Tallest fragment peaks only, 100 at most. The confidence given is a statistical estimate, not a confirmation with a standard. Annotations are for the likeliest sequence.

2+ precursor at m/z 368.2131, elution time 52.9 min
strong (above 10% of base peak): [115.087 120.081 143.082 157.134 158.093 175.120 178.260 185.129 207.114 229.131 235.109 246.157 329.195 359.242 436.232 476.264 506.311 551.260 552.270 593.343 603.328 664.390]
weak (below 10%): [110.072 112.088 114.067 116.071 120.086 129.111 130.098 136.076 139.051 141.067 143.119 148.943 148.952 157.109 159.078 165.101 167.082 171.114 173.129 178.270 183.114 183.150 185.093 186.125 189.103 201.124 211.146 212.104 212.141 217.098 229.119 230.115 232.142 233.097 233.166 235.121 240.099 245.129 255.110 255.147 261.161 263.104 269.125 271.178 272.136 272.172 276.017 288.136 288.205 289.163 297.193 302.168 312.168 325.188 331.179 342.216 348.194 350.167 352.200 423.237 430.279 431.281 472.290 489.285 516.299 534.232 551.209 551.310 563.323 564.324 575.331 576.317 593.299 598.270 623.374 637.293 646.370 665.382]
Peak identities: 175.120 y1 +R, 246.157 y2 +A, 359.242 y3 +L, 506.311 y4 +F, 593.343 y5 +S, 143.082 b2 +AA, 230.115 b3 +S, 157.109 y1-H2O, 158.093 y1-NH3, 229.131 y2-NH3, 342.216 y3-NH3, 489.285 y4-NH3, 575.331 y5-H2O, 576.317 y5-NH3, 646.370 y6-H2O, 212.104 b3-H2O, 115.087 a2, 141.067 internal AS-H2O, 157.134 internal LA-CO, 159.078 internal AS, 185.129 internal LA, 207.114 internal SF-CO, 217.098 internal SF-H2O, 233.166 internal FL-CO, 235.109 internal SF, 261.161 internal FL, 348.194 internal SFL, 112.088 R-NH3 immonium, 120.081 F immonium
Best hit: AASFLAR
How sure: 99%
Close rivals: none
Modifications: none
Elemental formula: C33H54N10O9
Intensity explained: 59%
Neutral mass: 734.412 Da
Order taken from the database: none

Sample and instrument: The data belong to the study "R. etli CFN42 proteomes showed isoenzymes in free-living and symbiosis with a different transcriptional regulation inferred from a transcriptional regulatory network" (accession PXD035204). The sample is from Rhizobium etli CFN 42. Sample conditions: strain: CFN42; material: bacteroids from root nodules; setting: symbiosis with Phaseolus vulgaris; time: 18 days post-inoculation. Digestion was done with trypsin. Peptides were fragmented with HCD and the spectra were recorded on LTQ.